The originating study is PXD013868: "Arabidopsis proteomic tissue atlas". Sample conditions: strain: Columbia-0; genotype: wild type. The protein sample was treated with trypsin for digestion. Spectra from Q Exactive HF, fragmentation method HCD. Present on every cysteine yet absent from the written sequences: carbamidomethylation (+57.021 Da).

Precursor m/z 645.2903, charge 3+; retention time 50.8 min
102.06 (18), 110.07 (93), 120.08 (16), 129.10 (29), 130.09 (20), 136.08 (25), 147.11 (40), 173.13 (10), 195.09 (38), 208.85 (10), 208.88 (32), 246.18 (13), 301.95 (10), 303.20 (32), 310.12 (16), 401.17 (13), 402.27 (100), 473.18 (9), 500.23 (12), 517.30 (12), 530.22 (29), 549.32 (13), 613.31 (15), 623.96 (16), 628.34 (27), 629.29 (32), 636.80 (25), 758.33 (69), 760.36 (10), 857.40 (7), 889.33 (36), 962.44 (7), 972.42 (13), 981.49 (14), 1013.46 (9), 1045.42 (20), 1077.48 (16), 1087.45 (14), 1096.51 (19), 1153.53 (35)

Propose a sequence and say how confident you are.
1. REEDVEVDDSFYM(ox)RK (confidence 0.99)

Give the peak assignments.
b(6) 758.33
y(1) 147.11
b(5) 629.29
b(4) 530.22
y(1)-H2O 129.10
imm. Y 136.08
y(1)-NH3 130.09
imm. E 102.06
imm. F 120.08
y(8) 1077.48
p-CH4SO^3+ 623.96
y(4) 613.31
b(9) 1087.45
y(4)-CH4SO 549.32
b(8) 972.42
b(7) 857.40
y(7) 962.44

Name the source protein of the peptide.
Riboflavin biosynthesis protein PYRD, chloroplastic (PYRD, Q8GWP5), residues 66 to 80; number of other genes with the same peptide: 2.

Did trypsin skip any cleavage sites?
2 (after R1 and R14).